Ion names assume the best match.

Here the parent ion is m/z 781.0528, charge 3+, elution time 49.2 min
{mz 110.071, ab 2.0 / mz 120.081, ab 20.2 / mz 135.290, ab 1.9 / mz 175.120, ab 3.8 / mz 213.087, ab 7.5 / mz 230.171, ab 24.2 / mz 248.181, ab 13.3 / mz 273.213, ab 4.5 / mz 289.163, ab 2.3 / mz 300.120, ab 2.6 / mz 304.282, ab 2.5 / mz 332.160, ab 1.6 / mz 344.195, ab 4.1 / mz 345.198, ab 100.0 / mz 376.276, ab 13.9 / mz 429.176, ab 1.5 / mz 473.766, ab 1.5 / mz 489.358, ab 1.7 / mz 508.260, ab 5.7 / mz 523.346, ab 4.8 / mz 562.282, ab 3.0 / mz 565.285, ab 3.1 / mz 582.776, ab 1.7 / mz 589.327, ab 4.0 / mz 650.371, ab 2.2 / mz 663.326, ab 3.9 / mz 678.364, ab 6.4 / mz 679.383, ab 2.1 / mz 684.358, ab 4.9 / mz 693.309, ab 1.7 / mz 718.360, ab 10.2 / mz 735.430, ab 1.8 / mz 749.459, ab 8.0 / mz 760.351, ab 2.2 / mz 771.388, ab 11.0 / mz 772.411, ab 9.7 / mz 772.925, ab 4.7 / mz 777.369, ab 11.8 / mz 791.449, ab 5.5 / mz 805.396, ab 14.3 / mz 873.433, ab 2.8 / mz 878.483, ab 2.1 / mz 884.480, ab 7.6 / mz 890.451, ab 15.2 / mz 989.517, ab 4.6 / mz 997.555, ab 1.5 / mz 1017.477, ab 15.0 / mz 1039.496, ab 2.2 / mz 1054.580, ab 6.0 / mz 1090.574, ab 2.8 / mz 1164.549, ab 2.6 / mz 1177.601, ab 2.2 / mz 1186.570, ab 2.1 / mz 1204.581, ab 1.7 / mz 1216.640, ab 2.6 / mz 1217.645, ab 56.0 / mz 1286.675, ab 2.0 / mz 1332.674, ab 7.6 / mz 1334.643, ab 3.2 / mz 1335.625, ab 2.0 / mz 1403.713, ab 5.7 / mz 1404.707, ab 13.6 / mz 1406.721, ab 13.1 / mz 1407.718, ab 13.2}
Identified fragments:
m/z 120.081: imm(F)
m/z 175.120: y1
m/z 213.087: internal PD
m/z 230.171: whole tag
m/z 289.163: y2
m/z 300.120: internal SPD
m/z 345.198: b1
m/z 562.282: y4
m/z 589.327: b3
m/z 663.326: y5
m/z 718.360: b4
m/z 760.351: y6-NH3
m/z 777.369: y6
m/z 805.396: b5
m/z 873.433: y7-NH3
m/z 890.451: y7
m/z 989.517: y8
m/z 1017.477: b7
m/z 1090.574: y9
m/z 1164.549: b8
m/z 1177.601: y10
Peptide matches:
1. (tmt)-DMLESPDFSTVLNTC(cam)LNR [confident]
Molecular formula: C96[13C]4H162N25[15N]O34S2; Calculated monoisotopic mass: 2340.1293 Da; Matched intensity: 49%; Bond coverage: 14 of 17; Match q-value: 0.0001; Measured neutral mass: 2340.137 Da

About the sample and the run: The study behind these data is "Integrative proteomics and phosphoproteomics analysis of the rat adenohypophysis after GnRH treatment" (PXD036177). The biological source of the sample is Rattus norvegicus. Sample conditions: material: adenohypophysis; multiplexed conditions: negative control and GnRH (gonadorelin) treated. Digestion was done with trypsin. Acquisition details: instrument Q Exactive HF, fragmentation HCD.